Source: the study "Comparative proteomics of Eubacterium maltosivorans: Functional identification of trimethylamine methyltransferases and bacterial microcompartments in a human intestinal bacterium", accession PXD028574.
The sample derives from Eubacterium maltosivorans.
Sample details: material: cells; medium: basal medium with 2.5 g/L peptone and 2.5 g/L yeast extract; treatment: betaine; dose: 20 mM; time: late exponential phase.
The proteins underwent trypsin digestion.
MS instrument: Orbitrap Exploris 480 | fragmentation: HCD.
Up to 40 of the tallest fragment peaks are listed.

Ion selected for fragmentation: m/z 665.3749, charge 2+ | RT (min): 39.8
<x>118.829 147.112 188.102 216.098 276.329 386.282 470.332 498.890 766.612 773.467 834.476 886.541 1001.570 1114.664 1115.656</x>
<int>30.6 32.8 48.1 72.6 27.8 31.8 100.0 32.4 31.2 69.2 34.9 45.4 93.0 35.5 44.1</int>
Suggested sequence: NTLDLSCIPLLK
Estimated confidence: high
Mods: none; Elemental formula: C59H104N14O18S; Bond coverage: 6 of 11; Source protein: 3-deoxy-7-phosphoheptulonate synthase (aroF, A0A4P9C9W5); Location: 247-258; Taxon: Eubacterium maltosivorans; Measured neutral mass: 1328.735 Da; Order taken from the database: N1-T2, S6-I8, P9-L11
What each peak is: y1 147.11; a2 188.10; b2 216.10; y4 470.33; y7 773.47; y8 886.54; y9 1001.57; y10 1114.66